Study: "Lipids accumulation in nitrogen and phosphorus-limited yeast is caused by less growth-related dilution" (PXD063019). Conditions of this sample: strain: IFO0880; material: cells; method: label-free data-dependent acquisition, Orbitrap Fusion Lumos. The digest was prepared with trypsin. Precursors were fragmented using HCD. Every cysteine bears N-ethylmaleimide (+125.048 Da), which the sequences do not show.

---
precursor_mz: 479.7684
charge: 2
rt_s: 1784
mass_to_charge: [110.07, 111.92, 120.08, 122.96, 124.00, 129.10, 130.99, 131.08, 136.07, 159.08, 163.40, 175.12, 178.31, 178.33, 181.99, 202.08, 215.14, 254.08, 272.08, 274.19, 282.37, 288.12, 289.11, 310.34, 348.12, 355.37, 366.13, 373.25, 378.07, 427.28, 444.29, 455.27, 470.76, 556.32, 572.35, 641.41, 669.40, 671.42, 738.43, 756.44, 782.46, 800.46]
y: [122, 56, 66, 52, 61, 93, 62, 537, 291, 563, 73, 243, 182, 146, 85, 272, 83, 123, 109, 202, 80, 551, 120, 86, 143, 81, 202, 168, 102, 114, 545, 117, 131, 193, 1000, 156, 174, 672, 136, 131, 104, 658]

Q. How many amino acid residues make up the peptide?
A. Length: 9 residues.

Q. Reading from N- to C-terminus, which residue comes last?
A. Arginine (R).

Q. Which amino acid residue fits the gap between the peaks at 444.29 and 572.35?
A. The peaks are 128.06 apart, matching glutamine (Q) with residue mass 128.06.

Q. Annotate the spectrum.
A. 175.12 = y1 +R, 274.19 = y2 +V, 373.25 = y3 +V, 444.29 = y4 +A, 572.35 = y5 +Q, 671.42 = y6 +V, 800.46 = y7 +E, 159.08 = b2 +SA, 288.12 = b3 +E, 131.08 = a2, 470.76 = precursor-H2O++

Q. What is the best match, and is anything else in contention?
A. SAEVQAVVR - firm, 99%

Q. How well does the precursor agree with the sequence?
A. That is an error of -2.2 ppm, since the calculated m/z is 479.7694.